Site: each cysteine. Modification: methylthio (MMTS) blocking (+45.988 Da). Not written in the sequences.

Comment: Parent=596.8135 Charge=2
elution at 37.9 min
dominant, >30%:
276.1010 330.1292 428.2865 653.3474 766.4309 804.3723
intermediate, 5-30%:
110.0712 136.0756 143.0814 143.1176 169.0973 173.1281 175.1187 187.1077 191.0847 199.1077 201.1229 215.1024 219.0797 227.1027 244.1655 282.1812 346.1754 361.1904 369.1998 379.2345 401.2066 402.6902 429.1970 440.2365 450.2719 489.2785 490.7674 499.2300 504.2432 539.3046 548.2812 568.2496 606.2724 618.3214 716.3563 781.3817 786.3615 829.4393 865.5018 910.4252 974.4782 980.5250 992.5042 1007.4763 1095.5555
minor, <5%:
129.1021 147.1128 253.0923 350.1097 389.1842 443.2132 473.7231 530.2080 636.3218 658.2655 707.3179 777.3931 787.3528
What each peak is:
147.1128 y1 +K
244.1655 y2 +P
716.3563 y7
829.4393 y8 +L
992.5042 y9 +Y
201.1229 b2 +VT
129.1021 y1-H2O
346.1754 b3-H2O
173.1281 a2
136.0756 imm. Y
Peptide: VTYLTAQGDPK
Match probability: 90%
Modified residues: none
Formula: C53H85N13O18
Share of listed intensity explained: 9%
Cleavages seen: 5 of 10
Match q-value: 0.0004
Measured neutral mass: 1191.612 Da
Apparently also in the isolation window: LAPEYEAAATR (2+), giving y1 175.1187, b3 282.1812, y5 489.2785, y6 618.3214, y7 781.3817, y8 910.4252, y9 1007.4763

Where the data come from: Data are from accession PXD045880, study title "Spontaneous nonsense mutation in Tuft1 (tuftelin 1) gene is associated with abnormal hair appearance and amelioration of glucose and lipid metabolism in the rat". The biological material was derived from Rattus norvegicus. Sample details: strain: BXH6 recombinant inbred; material: liver; genotype: wild type. Enzymatic digestion was performed using trypsin. Fragmentation by HCD; spectra measured on Orbitrap Exploris 480.